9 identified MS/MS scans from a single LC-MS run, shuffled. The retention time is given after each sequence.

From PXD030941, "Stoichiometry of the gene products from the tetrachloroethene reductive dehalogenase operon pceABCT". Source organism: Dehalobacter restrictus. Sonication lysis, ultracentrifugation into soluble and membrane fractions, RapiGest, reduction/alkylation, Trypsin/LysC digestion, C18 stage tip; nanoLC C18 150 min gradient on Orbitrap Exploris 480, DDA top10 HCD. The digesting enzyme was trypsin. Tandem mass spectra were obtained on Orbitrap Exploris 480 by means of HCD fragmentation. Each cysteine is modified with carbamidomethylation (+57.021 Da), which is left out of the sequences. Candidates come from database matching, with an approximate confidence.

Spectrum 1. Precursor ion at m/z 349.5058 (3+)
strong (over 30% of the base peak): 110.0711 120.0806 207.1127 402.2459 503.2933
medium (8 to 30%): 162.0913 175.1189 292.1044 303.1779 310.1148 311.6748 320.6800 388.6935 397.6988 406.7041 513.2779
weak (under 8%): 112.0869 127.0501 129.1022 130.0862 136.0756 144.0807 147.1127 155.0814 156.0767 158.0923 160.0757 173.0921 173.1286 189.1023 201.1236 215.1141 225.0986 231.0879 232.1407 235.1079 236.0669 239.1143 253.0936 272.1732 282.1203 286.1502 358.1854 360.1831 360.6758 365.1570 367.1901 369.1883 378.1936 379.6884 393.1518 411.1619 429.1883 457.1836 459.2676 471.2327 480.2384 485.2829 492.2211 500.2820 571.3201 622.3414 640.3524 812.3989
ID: SFGDHTVAGR - 0.99
Ion assignments:
mz,ion
110.0711,immonium H
112.0869,immonium R-NH3
120.0806,immonium F
158.0923,y1-NH3
173.1286,internal TV-CO
175.1189,y1
201.1236,internal TV
207.1127,a2
215.1141,y2-NH3
225.0986,internal DH-CO
232.1407,y2
235.1079,b2
239.1143,internal HT
253.0936,internal DH
286.1502,y3-NH3
303.1779,y3
310.1148,internal GDH
311.6748,y6-H2O^2+
320.6800,y6^2+
369.1883,y7-H2O^2+
378.1936,y7^2+
397.6988,y8-H2O^2+
402.2459,y4
406.7041,y8^2+
411.1619,internal GDHT
457.1836,internal FGDH
471.2327,y9-H2O^2+
480.2384,y9^2+
485.2829,y5-H2O
503.2933,y5
622.3414,y6-H2O
640.3524,y6
812.3989,y8
Recorded at 36.5 min

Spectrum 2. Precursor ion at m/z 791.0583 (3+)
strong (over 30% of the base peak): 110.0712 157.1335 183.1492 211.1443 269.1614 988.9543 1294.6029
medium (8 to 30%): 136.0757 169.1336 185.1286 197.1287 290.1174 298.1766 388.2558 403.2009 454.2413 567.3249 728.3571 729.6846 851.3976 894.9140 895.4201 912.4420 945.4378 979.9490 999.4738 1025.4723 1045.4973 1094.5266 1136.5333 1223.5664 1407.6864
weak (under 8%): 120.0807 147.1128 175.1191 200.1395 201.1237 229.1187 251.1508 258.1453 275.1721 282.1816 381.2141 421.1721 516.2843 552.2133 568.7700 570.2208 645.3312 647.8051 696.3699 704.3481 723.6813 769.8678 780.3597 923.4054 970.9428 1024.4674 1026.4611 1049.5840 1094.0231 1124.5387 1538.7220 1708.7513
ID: LAPLSTSYMIASHSSEELGQHL - 0.99
Ion assignments:
mz,ion
110.0712,immonium H
136.0757,immonium Y
157.1335,a2
183.1492,internal PL-CO
185.1286,b2
201.1237,internal LS
211.1443,internal PL
251.1508,y2-H2O
269.1614,y2
282.1816,b3
298.1766,internal PLS
403.2009,internal MIAS
454.2413,y4
567.3249,y5
568.7700,y10^2+
647.8051,y12^2+
696.3699,y6
704.3481,y13^2+
729.6846,y20^3+
769.8678,y14^2+
851.3976,y15^2+
894.9140,y16^2+
895.4201,y8-NH3
912.4420,y8
945.4378,y17^2+
979.9490,y18-H2O^2+
988.9543,y18^2+
999.4738,y9
1045.4973,y19^2+
1094.0231,y20^2+
1094.5266,y20^2+ 13C
1136.5333,y10
1223.5664,y11
1294.6029,y12
1407.6864,y13
1538.7220,y14
Recorded at 64.2 min

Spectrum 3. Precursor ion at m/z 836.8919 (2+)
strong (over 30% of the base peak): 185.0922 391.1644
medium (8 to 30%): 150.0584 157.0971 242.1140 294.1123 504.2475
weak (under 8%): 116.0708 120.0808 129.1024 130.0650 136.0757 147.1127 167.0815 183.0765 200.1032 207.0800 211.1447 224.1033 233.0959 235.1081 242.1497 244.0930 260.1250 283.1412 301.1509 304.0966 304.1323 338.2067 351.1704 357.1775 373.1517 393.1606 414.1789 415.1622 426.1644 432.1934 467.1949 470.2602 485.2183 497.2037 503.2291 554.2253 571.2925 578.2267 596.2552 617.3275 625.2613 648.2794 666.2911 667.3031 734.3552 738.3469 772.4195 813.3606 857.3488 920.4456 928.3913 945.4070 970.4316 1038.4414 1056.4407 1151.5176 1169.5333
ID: AQTMAYFDQLIPSGM - 0.99
Ion assignments:
mz,ion
120.0808,immonium F
136.0757,immonium Y
150.0584,y1
157.0971,internal PS-CO
167.0815,internal PS-H2O
183.0765,b2-NH3
185.0922,internal PS
200.1032,b2
207.0800,y2
211.1447,internal IP
224.1033,internal PSG-H2O
233.0959,internal TM
235.1081,internal AY
242.1140,internal PSG
242.1497,internal QL
244.0930,internal DQ
283.1412,b3-H2O
294.1123,y3
301.1509,b3
304.1323,internal TMA
357.1775,internal DQL
373.1517,y4-H2O
391.1644,y4
414.1789,b4-H2O
415.1622,b4-NH3
426.1644,internal YFD
432.1934,b4
467.1949,internal TMAY
470.2602,internal DQLI
485.2183,b5-H2O
497.2037,internal AYFD
503.2291,b5
504.2475,y5
554.2253,internal YFDQ
617.3275,y6
648.2794,b6-H2O
666.2911,b6
813.3606,b7
928.3913,b8
1038.4414,b9-H2O
1056.4407,b9
1151.5176,b10-H2O
1169.5333,b10
Recorded at 75.4 min

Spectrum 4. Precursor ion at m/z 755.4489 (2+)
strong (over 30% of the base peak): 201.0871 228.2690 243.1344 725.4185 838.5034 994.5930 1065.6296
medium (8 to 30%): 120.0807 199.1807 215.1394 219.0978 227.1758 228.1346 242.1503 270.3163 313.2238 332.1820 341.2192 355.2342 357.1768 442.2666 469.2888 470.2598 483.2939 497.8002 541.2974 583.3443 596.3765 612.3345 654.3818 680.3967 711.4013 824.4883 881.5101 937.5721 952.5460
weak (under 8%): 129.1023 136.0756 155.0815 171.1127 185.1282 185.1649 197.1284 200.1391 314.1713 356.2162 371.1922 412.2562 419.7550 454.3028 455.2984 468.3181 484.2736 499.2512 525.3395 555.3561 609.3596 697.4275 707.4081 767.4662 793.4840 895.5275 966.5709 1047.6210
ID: IGGLEIAALVGAILEA - 0.99
Ion assignments:
mz,ion
171.1127,b2
185.1282,internal IA
199.1807,internal IL-CO
200.1391,a3
201.0871,y2-H2O
215.1394,internal LE-CO
219.0978,y2
227.1758,internal IL
228.1346,b3
242.1503,internal GAI
243.1344,internal LE
313.2238,a4
314.1713,y3-H2O
332.1820,y3
341.2192,b4
355.2342,internal AALV
356.2162,internal LEI
357.1768,internal GGLE
442.2666,a5
470.2598,b5
583.3443,b6
654.3818,b7
697.4275,a8
707.4081,b8-H2O
725.4185,b8
767.4662,y8-H2O
838.5034,b9
937.5721,b10
994.5930,b11
1047.6210,b12-H2O
1065.6296,b12
Recorded at 79.1 min

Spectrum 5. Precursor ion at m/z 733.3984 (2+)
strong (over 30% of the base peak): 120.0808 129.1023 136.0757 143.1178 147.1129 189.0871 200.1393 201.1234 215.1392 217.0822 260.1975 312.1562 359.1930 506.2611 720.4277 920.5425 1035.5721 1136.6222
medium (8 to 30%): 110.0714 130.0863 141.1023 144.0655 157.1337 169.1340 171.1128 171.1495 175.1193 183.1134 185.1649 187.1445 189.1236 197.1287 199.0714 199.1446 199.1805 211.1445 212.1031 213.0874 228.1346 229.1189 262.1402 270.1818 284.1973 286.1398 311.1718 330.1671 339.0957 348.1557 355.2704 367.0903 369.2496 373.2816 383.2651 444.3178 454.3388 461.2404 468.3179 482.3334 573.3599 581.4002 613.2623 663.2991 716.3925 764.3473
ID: DTLTDSLFEAILK - 0.90
Ion assignments:
mz,ion
120.0808,immonium F
129.1023,y1-H2O
130.0863,y1-NH3
147.1129,y1
189.0871,a2
199.0714,b2-H2O
217.0822,b2
260.1975,y2
312.1562,b3-H2O
330.1671,b3
348.1557,internal FEA
355.2704,y3-H2O
373.2816,y3
444.3178,y4
461.2404,internal LFEA
573.3599,y5
720.4277,y6
920.5425,y8
1035.5721,y9
1136.6222,y10
Recorded at 78.6 min

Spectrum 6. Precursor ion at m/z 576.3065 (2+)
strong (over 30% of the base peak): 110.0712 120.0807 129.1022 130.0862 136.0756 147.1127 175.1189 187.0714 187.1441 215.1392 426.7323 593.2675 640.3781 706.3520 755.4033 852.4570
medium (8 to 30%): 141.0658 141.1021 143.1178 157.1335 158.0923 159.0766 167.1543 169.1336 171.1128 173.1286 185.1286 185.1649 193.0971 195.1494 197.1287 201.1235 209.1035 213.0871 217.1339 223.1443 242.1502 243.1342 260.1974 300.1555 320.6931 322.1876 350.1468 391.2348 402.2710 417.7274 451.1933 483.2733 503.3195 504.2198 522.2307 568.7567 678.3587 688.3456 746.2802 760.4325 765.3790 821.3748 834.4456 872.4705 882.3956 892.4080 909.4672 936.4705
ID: ADLPDHTAAIK - 0.99
Ion assignments:
mz,ion
110.0712,immonium H
129.1022,y1-H2O
130.0862,y1-NH3
147.1127,y1
157.1335,internal AI-CO
159.0766,a2
185.1286,internal AI
187.0714,b2
213.0871,internal PD
260.1974,y2
300.1555,b3
320.6931,y6^2+
350.1468,internal PDH
402.2710,y4
417.7274,y8-H2O^2+
426.7323,y8^2+
451.1933,internal PDHT
483.2733,y9^2+
503.3195,y5
522.2307,internal PDHTA
593.2675,internal PDHTAA
640.3781,y6
755.4033,y7
821.3748,b8
834.4456,y8-H2O
852.4570,y8
892.4080,b9
Recorded at 58.2 min

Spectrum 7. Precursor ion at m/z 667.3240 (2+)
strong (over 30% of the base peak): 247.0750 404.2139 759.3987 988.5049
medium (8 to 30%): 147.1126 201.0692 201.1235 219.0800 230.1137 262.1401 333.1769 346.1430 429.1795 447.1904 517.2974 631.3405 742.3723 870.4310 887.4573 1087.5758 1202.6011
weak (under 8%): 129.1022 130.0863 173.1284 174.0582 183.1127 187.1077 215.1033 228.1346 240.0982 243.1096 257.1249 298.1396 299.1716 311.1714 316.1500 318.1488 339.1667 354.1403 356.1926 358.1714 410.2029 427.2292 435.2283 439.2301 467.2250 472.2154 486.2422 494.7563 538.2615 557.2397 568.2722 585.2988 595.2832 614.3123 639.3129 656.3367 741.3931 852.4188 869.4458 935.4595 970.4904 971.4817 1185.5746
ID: MDVTQQNLAAN[+0.9840]K - 0.99
Ion assignments:
mz,ion
129.1022,y1-H2O
130.0863,y1-NH3
147.1126,y1
173.1284,internal VT-CO
183.1127,internal VT-H2O
187.1077,internal DV-CO
201.1235,internal VT
215.1033,internal DV
219.0800,a2
228.1346,internal NL
230.1137,internal TQ
243.1096,internal QN
247.0750,b2
257.1249,internal QQ
262.1401,y2
299.1716,internal NLA
316.1500,y3-NH3
318.1488,a3
333.1769,y3
346.1430,b3
356.1926,internal QNL
358.1714,internal TQQ
404.2139,y4
427.2292,internal QNLA
429.1795,b4-H2O
447.1904,b4
472.2154,internal TQQN
486.2422,y9-NH3^2+
494.7563,y9^2+
517.2974,y5
557.2397,b5-H2O
614.3123,y6-NH3
631.3405,y6
742.3723,y7-NH3
759.3987,y7
870.4310,y8-NH3
887.4573,y8
970.4904,y9-H2O
971.4817,y9-NH3
988.5049,y9
1087.5758,y10
1185.5746,y11-NH3
1202.6011,y11
Recorded at 45.7 min

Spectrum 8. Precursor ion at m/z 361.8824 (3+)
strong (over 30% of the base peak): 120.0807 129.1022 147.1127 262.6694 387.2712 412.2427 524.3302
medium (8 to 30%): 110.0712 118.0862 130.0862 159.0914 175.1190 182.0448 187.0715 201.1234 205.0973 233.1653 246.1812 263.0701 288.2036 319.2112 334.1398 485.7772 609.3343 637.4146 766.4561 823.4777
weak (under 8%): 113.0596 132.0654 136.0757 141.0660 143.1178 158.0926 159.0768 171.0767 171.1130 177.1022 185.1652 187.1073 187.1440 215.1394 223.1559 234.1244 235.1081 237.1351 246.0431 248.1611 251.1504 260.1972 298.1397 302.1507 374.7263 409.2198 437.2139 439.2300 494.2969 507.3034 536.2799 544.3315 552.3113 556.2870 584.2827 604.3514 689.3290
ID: IFGELHVIR - 0.99
Ion assignments:
mz,ion
110.0712,immonium H
120.0807,immonium F
158.0926,y1-NH3
159.0768,internal GE-CO
175.1190,y1
177.1022,internal FG-CO
187.0715,internal GE
205.0973,internal FG
223.1559,internal LH-CO
233.1653,a2
237.1351,internal HV
251.1504,internal LH
262.6694,y4^2+
288.2036,y2
319.2112,y5^2+
334.1398,internal FGE
374.7263,y6-H2O^2+
387.2712,y3
412.2427,y7^2+
437.2139,internal GELH
485.7772,y8^2+
507.3034,y4-NH3
524.3302,y4
637.4146,y5
766.4561,y6
823.4777,y7
Recorded at 56.2 min

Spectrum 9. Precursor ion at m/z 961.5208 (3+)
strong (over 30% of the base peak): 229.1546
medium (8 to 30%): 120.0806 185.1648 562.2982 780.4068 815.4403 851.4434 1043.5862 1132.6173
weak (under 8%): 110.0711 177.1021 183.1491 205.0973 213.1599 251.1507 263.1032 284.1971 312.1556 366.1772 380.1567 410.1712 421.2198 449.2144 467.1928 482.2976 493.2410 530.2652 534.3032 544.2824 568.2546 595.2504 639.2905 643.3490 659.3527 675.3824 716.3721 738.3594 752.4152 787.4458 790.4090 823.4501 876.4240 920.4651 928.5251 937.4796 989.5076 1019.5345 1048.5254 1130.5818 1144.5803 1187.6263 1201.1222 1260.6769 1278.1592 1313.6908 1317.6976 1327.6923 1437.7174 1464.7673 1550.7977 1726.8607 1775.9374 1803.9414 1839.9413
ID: LVAMDLHAPAIQGFFDIPVDHLPGVPI - 0.90
Ion assignments:
mz,ion
110.0711,immonium H
120.0806,immonium F
177.1021,internal GF-CO
185.1648,a2
205.0973,internal GF
213.1599,b2
229.1546,y2
251.1507,internal LH
263.1032,internal FD
284.1971,b3
312.1556,internal PVD
366.1772,internal DLH
410.1712,internal FFD
449.2144,internal PVDH
467.1928,internal GFFD
482.2976,y5
530.2652,b5
562.2982,internal PVDHL
643.3490,b6
659.3527,b13^2+
752.4152,a7
780.4068,b7
823.4501,a8
851.4434,b8
928.5251,y9-H2O
1019.5345,b10
1043.5862,y10
1132.6173,b11
1144.5803,b21^2+
1201.1222,b22^2+
1260.6769,b12
1278.1592,b24^2+
1317.6976,b13
1327.6923,b25^2+
1464.7673,b14
1726.8607,b16
1839.9413,b17
Recorded at 78.2 min